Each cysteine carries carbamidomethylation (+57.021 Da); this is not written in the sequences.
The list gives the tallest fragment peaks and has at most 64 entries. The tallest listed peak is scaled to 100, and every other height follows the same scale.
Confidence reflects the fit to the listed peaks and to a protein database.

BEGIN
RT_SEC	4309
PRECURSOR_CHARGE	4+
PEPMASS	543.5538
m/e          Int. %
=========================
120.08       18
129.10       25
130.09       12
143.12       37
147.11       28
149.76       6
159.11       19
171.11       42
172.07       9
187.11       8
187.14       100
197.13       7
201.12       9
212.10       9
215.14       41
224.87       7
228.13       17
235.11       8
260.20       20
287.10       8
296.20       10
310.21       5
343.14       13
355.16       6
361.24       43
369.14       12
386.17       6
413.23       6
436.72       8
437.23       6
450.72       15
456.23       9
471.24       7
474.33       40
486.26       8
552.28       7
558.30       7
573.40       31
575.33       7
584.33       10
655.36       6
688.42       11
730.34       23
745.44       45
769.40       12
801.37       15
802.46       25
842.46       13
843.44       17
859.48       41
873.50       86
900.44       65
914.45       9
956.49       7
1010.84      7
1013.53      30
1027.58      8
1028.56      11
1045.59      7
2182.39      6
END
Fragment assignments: {"y1": 147.11, "y2": 260.20, "y3": 361.24, "y4": 474.33, "y5": 573.40, "y6": 688.42, "y7": 745.44, "y8": 859.48, "y10": 1045.59, "b2": 171.11, "b3": 228.13, "b6": 558.30, "b7": 655.36, "b8": 769.40, "b9": 900.44, "b9²⁺": 450.72, "b10": 1013.53, "b19²⁺": 956.49, "y1-H2O": 129.10, "y1-NH3": 130.09, "y8-NH3": 842.46, "y10-H2O": 1027.58, "y10-NH3": 1028.56, "a2": 143.12, "internal SV-CO": 159.11, "internal NG": 172.07, "internal SV": 187.11, "internal IT-CO": 187.14, "internal IT-H2O": 197.13, "internal IS": 201.12, "internal PN": 212.10, "internal IT": 215.14, "internal NGD": 287.10, "internal PNM": 343.14, "internal VNGD": 386.17, "internal PNMI": 456.23}
Putative peptide: VAGMAKPNMIISVNGDVITIK
P(correct): 99%
Chemical formula: C95H167N25O28S2; Mass error: +0.3 ppm; Explained intensity: 72%; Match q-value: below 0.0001; Source protein: Fatty acid-binding protein, adipocyte (FABP4, P15090); Taxon: Homo sapiens; Measured neutral mass: 2170.186 Da; Order not shown by the fragments: V1-A2, M4-K6, S12-V13

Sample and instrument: Species of origin: Homo sapiens. Experimental condition: material: subcutaneous abdominal adipose tissue; clinical group: morbid obesity; time: baseline (at surgery). Proteins were proteolysed with trypsin. Note that the data were acquired on Q Exactive HF with HCD fragmentation.